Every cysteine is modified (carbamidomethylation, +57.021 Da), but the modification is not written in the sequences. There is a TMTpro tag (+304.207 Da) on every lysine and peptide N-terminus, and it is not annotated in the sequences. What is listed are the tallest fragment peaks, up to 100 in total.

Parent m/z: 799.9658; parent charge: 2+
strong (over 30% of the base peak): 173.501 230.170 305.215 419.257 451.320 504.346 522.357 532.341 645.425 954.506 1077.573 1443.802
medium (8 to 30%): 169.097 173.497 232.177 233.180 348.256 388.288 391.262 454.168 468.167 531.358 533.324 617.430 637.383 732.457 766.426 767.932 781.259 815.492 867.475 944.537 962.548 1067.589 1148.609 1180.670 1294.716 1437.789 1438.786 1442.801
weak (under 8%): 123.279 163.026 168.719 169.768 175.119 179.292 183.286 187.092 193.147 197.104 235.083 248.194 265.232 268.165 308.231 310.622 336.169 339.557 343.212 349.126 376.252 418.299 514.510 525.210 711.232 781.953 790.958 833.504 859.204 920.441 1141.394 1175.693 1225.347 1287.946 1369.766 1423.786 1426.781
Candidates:
1) NIISTEDAK [0.99]
Mods: only the fixed ones
Molecular formula: C57[13C]14H121N13[15N]4O23
Mass error: -0.1 ppm
Bonds covered: 8 of 8
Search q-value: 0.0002
Organism: Rattus norvegicus
Observed mass: 1597.917 Da
Order taken from the database: none
Marked peaks: 305.22 tag ion, 391.26 a1, 419.26 b1, 451.32 y1, 504.35 a2, 522.36 y2, 532.34 b2, 617.43 a3, 637.38 y3, 645.43 b3, 732.46 b4, 766.43 y4, 790.96 precursor-H2O²⁺, 815.49 b5-H2O, 833.50 b5, 867.48 y5, 944.54 b6-H2O, 954.51 y6, 962.55 b6, 1067.59 y7, 1077.57 b7, 1148.61 b8, 1180.67 y8

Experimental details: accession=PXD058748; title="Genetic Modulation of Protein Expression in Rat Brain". Source species: Rattus norvegicus. The peptides result from digestion with trypsin. Fragmentation by HCD; spectra measured on Orbitrap Fusion.